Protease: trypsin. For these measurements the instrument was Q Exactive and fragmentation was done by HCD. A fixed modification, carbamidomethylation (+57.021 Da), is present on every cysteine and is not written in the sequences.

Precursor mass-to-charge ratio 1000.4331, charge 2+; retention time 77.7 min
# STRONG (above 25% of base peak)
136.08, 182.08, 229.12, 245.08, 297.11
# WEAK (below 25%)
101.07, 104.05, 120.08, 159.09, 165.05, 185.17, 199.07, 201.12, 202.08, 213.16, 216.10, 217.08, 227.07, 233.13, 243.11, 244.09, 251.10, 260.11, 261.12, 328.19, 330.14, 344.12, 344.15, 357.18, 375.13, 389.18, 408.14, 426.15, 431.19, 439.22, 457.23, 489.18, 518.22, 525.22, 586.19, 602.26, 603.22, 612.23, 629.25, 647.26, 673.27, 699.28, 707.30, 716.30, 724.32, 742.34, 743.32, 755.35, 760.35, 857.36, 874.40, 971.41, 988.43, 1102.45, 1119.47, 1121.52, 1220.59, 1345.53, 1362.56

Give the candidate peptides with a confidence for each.
1) TSQNSELNNMQDLVEDY (confidence 99%)

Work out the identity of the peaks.
182.08,y1 +Y
297.11,y2 +D
426.15,y3 +E
525.22,y4 +V
431.19,b4
518.22,b5 +S
647.26,b6 +E
760.35,b7 +L
874.40,b8 +N
988.43,b9 +N
1119.47,b10 +M
1362.56,b12 +QD
408.14,y3-H2O
629.25,b6-H2O
742.34,b7-H2O
743.32,b7-NH3
857.36,b8-NH3
971.41,b9-NH3
1102.45,b10-NH3
1345.53,b12-NH3
185.17,internal-LV-CO
199.07,internal-SE-H2O
201.12,internal-DL-CO
202.08,internal-NS
213.16,internal-LV
216.10,internal-SQ
217.08,internal-SE
227.07,internal-ED-H2O
229.12,internal-DL
243.11,internal-QN
244.09,internal-QD
245.08,internal-ED
260.11,internal-MQ
328.19,internal-DLV
330.14,internal-SQN
344.15,internal-VED
357.18,internal-ELN
375.13,internal-MQD
457.23,internal-DLVE
489.18,internal-NMQD
101.07,Q immonium
104.05,M immonium
136.08,Y immonium

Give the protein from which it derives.
Keratin, type II cytoskeletal 2 epidermal (KRT2, P35908), residues 248 to 264.